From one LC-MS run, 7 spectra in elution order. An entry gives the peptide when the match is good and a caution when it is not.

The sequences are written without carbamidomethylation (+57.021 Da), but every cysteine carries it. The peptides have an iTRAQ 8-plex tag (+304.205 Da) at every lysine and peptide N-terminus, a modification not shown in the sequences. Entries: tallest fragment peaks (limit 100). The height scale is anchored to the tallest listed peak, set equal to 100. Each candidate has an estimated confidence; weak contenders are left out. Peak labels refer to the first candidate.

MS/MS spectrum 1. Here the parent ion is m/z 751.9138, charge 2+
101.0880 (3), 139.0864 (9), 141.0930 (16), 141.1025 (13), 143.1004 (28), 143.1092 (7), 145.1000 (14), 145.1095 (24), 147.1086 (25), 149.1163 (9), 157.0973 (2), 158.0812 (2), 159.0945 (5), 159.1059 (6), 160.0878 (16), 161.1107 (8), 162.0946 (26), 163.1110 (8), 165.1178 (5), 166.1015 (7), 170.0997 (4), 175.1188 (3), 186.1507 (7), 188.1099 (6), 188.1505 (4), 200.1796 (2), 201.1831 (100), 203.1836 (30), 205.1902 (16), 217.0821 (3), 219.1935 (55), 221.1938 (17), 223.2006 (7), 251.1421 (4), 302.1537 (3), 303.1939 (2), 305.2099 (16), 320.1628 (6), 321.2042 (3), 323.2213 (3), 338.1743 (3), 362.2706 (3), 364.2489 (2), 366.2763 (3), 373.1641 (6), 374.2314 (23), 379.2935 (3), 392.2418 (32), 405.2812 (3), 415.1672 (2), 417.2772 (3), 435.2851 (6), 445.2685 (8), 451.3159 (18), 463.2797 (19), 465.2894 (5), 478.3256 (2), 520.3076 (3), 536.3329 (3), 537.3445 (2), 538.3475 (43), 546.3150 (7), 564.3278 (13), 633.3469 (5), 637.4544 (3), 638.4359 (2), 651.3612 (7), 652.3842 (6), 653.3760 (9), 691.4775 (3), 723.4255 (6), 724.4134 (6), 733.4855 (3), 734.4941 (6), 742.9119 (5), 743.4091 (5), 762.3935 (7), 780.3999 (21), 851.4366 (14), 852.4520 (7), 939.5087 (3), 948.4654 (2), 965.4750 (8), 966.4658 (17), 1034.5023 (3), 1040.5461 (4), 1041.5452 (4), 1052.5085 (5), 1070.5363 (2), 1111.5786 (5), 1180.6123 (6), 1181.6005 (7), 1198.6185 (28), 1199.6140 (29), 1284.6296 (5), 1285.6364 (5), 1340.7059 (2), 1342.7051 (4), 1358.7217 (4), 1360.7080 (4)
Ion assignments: y(1)+ +K (451.3159); y(2)+ +S (538.3475); y(3)+ +N (652.3842); y(4)+ +A (723.4255); y(6)+ +SE (939.5087); y(7)+ +T (1040.5461); y(8)+ +A (1111.5786); b(1)+ +S (392.2418); b(2)+ +A (463.2797); b(3)+ +T (564.3278); b(4)+ +S (651.3612); b(5)+ +E (780.3999); b(6)+ +A (851.4366); b(7)+ +N (965.4750); b(8)+ +S (1052.5085); b(2)-H2O+ (445.2685); b(3)-H2O+ (546.3150); b(4)-H2O+ (633.3469); b(5)-H2O+ (762.3935); b(8)-H2O+ (1034.5023); a(1)+ (364.2489); a(2)+ (435.2851); a(3)+ (536.3329); precursor-H2O++ (742.9119); precursor-NH3++ (743.4091); cleaved tag (305.2099); y(7)+ M+1 (1041.5452)
Peptide call: SATSEANSK [high, 98%]
Share of listed intensity explained: 28%

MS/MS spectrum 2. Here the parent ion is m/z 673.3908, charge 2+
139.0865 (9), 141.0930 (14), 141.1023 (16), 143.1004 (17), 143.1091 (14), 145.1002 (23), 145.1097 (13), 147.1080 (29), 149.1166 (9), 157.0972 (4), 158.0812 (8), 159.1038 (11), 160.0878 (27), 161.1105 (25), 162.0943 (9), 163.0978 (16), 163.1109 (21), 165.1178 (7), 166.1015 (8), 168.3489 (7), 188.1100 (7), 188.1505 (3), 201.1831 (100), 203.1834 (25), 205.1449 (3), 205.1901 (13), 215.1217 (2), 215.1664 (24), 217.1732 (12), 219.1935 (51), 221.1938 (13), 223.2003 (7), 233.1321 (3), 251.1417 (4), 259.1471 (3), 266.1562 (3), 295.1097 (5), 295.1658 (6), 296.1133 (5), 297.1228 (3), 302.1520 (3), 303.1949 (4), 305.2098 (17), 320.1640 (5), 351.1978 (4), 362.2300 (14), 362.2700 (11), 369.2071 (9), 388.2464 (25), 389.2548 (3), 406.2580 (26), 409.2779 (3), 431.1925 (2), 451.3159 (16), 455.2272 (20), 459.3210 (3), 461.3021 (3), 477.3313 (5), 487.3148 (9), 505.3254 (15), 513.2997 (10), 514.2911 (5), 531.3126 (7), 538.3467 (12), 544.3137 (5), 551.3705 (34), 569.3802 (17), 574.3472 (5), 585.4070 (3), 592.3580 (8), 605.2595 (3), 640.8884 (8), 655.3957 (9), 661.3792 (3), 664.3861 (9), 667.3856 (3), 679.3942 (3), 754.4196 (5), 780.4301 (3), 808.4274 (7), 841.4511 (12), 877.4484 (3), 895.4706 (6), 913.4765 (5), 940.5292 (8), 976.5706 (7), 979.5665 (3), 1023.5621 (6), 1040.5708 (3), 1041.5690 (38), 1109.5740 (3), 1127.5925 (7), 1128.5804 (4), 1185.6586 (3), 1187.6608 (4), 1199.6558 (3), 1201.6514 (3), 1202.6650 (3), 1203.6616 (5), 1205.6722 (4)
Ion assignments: y(1)+ +K (451.3159); y(2)+ +S (538.3467); y(3)+ +E (667.3856); y(4)+ +S (754.4196); y(5)+ +S (841.4511); b(1)+ +T (406.2580); b(2)+ +V (505.3254); b(3)+ +S (592.3580); b(4)+ +S (679.3942); b(5)+ +E (808.4274); b(2)-H2O+ (487.3148); b(3)-H2O+ (574.3472); b(4)-H2O+ (661.3792); b(6)-H2O+ (877.4484); a(2)+ (477.3313); a(5)+ (780.4301); precursor-H2O++ (664.3861); cleaved tag (305.2098)
Peptide call: TVSSESK [fairly high, 90%]
Share of listed intensity explained: 15%

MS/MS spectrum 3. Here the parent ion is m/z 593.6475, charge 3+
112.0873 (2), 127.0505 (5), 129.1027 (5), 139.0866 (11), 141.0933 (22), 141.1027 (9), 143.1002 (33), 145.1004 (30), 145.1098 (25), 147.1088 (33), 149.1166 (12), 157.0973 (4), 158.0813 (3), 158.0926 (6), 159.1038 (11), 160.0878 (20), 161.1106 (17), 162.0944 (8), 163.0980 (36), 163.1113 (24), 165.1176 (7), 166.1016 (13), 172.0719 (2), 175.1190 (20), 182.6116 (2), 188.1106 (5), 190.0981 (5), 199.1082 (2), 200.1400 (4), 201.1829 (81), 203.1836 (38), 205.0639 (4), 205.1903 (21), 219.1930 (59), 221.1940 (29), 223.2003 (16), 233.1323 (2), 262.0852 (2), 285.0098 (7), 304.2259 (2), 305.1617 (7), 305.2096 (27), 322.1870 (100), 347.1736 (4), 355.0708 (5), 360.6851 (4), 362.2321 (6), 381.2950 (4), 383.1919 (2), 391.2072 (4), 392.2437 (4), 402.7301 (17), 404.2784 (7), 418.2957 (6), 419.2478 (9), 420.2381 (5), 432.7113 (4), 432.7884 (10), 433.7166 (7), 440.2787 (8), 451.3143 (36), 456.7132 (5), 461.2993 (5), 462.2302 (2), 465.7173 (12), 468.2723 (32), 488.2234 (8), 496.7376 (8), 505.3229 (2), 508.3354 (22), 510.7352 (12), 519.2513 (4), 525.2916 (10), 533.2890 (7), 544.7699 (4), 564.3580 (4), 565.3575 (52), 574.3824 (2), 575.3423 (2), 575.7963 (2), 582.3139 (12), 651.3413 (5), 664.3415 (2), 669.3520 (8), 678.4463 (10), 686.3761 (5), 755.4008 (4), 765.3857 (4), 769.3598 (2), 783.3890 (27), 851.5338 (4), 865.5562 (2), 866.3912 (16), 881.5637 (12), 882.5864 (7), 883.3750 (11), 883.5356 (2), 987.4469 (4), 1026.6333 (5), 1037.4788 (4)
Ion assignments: y(1)+ +K (451.3143); y(2)+ +G (508.3354); y(3)+ +G (565.3575); y(4)+ +L (678.4463); b(1)+ +Y (468.2723); b(2)+ +G (525.2916); b(3)+ +G (582.3139); b(4)+ +S (669.3520); b(5)+ +N (783.3890); b(7)+ +M(+15.99)G (987.4469); b(4)-H2O+ (651.3413); b(5)-H2O+ (765.3857); a(1)+ (440.2787); cleaved tag (305.2096)
Peptide call: YGGSNM(+15.99)GNLGGK [high, 99%]
Share of listed intensity explained: 20%

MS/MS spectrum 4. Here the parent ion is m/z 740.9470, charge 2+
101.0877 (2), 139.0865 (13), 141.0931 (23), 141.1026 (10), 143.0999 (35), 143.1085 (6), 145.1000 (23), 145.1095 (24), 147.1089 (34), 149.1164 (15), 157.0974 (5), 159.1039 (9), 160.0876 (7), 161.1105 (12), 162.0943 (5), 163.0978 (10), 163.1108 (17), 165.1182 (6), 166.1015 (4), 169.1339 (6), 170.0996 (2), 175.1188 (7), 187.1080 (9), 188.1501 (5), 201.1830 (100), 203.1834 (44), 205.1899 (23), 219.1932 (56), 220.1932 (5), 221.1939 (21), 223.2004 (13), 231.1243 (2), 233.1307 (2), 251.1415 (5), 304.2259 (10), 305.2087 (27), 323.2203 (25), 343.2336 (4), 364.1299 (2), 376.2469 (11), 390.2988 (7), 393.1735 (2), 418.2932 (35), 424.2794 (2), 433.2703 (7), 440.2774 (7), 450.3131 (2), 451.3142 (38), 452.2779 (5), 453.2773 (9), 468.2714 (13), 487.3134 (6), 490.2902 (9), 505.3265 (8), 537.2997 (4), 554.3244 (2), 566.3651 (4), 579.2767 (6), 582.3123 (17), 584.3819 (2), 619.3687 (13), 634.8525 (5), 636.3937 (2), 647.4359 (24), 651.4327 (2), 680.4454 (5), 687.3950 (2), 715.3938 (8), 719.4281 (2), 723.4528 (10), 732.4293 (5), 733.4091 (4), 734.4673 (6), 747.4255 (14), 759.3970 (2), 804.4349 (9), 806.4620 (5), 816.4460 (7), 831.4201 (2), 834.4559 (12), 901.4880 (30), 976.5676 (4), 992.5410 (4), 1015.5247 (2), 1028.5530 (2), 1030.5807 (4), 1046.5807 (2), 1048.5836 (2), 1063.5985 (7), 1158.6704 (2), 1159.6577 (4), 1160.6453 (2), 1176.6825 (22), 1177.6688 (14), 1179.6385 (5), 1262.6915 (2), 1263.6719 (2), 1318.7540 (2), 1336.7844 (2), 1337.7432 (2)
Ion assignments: y(1)+ +K (451.3142); y(3)+ +PV (647.4359); y(4)+ +S (734.4673); y(6)+ +NQ (976.5676); y(7)+ +S (1063.5985); b(1)+ +L (418.2932); b(2)+ +S (505.3265); b(3)+ +N (619.3687); b(4)+ +Q (747.4255); b(5)+ +S (834.4559); b(7)+ +PV (1030.5807); y(7)-NH3+ (1046.5807); b(2)-H2O+ (487.3134); b(5)-H2O+ (816.4460); a(1)+ (390.2988); a(4)+ (719.4281); a(5)+ (806.4620); precursor-NH3++ (732.4293); cleaved tag (305.2087)
Peptide call: LSNQSPVK [medium, 75%]

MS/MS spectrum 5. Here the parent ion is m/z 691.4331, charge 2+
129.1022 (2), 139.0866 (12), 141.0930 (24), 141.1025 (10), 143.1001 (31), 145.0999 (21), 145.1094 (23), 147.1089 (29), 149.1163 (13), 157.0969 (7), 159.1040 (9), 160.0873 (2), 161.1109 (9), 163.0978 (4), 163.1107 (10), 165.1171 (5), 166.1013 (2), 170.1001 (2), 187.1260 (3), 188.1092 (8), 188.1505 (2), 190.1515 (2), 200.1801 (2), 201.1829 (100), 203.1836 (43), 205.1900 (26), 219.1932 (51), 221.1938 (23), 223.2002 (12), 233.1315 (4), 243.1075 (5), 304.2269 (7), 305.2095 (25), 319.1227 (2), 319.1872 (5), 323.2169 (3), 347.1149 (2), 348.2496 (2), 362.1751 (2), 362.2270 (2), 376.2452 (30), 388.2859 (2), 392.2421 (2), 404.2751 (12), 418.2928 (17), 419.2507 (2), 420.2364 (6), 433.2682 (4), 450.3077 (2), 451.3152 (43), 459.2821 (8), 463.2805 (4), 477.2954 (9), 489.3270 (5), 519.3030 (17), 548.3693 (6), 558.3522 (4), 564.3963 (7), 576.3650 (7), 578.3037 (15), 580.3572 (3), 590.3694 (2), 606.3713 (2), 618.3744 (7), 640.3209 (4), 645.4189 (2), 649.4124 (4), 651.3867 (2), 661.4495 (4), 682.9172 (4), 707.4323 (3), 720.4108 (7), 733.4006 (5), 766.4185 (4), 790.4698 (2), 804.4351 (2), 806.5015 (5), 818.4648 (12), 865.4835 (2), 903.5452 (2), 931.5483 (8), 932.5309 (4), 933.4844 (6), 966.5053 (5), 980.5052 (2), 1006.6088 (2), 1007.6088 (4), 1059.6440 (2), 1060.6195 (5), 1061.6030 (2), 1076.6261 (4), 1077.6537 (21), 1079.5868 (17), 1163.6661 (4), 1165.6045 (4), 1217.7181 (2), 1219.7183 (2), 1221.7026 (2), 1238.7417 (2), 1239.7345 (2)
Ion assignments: nothing assigned
Peptide call: no reliable match

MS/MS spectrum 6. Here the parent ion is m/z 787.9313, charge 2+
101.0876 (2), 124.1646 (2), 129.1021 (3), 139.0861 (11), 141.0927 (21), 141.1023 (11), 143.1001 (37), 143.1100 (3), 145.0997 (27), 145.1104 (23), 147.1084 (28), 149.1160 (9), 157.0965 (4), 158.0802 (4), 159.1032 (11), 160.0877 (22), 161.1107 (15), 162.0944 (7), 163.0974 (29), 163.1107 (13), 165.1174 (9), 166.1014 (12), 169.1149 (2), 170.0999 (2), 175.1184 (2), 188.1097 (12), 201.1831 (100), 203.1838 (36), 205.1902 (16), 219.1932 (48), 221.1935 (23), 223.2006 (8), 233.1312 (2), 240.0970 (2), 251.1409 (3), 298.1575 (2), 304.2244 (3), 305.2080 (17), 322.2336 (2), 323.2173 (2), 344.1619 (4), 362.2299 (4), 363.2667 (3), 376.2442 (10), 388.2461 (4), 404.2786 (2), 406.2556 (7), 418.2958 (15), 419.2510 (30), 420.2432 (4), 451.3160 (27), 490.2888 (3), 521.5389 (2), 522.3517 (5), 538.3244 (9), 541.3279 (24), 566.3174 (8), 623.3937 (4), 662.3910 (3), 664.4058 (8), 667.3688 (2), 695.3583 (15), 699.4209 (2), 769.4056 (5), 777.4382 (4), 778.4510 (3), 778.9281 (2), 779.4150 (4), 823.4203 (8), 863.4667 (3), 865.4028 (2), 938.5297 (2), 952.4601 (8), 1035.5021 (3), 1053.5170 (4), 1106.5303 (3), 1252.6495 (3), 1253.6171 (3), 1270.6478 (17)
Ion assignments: y(1)+ +K (451.3160); y(2)+ +A (522.3517); y(3)+ +T (623.3937); b(1)+ +N (419.2510); b(2)+ +F (566.3174); b(3)+ +E (695.3583); b(4)+ +Q (823.4203); b(5)+ +E (952.4601); b(6)+ +T (1053.5170); y(5)-NH3+ (863.4667); b(6)-H2O+ (1035.5021); b(7)-H2O+ (1106.5303); a(2)+ (538.3244); a(3)+ (667.3688); precursor-H2O++ (778.9281); precursor-NH3++ (779.4150); cleaved tag (305.2080)
Peptide call: NFEQETAK [fairly high, 90%]
Share of listed intensity explained: 18%

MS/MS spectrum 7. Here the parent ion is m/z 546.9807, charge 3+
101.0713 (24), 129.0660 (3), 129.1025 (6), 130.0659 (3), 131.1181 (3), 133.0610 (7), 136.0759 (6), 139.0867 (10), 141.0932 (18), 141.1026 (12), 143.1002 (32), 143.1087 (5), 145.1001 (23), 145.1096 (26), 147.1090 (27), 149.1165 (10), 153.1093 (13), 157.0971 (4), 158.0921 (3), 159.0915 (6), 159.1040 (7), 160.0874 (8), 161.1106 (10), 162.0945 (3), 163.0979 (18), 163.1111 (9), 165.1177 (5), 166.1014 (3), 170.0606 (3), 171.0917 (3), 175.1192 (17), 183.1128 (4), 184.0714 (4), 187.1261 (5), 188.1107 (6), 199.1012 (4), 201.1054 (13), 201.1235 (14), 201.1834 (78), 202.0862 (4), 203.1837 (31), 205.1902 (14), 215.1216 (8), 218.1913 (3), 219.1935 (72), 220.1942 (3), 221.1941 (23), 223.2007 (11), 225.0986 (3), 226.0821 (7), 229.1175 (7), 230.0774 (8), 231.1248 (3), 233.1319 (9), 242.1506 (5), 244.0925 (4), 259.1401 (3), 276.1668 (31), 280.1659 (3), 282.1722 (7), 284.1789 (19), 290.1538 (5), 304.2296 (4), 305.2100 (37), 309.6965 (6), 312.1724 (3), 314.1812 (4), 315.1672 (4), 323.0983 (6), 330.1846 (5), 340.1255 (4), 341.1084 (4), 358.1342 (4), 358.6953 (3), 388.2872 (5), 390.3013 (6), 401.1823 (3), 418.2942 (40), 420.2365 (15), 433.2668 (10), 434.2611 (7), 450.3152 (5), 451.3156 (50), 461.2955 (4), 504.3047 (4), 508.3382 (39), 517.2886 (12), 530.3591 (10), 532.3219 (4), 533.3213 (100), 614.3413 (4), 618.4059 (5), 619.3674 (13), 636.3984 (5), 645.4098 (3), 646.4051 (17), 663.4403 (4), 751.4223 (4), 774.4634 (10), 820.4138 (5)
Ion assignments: y(1)+ +K (451.3156); y(2)+ +G (508.3382); y(3)+ +Q (636.3984); y(4)+ +D (751.4223); b(1)+ +I (418.2942); b(2)+ +D (533.3213); b(3)+ +L (646.4051); b(4)+ +Q (774.4634); y(3)-NH3+ (619.3674); a(1)+ (390.3013); a(3)+ (618.4059); int. QND (358.1342); immonium Q (101.0713); cleaved tag (305.2100)
Peptide call: IDLQNDQGK [high, 98%]
Share of listed intensity explained: 29%

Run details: Species: Microcystis aeruginosa. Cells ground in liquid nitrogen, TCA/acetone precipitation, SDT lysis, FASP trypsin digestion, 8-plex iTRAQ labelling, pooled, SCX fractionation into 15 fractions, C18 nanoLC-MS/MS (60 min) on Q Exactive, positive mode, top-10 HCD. Protease: trypsin. Mass spectrometer: Q Exactive HF. Fragmentation method: HCD.